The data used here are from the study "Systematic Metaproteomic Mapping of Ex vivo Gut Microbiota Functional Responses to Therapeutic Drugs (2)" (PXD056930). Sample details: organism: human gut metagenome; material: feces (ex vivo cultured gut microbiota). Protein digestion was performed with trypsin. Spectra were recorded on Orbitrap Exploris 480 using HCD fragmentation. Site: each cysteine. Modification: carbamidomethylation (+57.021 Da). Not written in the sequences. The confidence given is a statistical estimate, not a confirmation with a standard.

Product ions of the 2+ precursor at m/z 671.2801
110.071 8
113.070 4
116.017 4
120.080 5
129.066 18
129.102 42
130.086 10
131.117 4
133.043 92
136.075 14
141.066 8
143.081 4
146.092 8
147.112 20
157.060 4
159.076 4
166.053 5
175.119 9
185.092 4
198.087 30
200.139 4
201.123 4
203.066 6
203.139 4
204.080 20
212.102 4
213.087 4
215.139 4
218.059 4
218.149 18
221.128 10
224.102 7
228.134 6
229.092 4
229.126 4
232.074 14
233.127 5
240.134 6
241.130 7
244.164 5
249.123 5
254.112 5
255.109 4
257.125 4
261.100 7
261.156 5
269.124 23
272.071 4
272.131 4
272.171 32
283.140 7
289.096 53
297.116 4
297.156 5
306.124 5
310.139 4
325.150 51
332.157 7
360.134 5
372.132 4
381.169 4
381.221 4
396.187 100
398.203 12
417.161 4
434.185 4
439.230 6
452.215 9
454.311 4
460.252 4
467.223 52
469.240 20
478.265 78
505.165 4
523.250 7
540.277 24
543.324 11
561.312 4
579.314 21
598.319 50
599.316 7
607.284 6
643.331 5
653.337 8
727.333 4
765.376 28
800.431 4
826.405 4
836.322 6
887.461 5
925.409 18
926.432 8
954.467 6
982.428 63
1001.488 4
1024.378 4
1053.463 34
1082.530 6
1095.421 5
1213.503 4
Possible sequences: {"GACAGCGETPYAK": "99%"}
Modified residues: only the fixed ones
Formula: C54H84N16O20S2
Mass error: -2.4 ppm
Backbone bonds with an ion: 9 of 12
Observed mass: 1340.546 Da
Assigned peaks:
Imm-C(cam) 133.043
y4 478.265
y9 982.428
b3 289.096
y1-H2O 129.102
y10 1053.463
y7 765.376
y5 579.314
y1 147.112
b2 129.066
y2 218.149
y8 925.409
Imm-Y 136.075
y1-NH3 130.086
a3 261.100
PYA internal 332.157
b4 360.134
y2-H2O 200.139
y4-H2O 460.252
y2-NH3 201.123
b5 417.161
y11 1213.503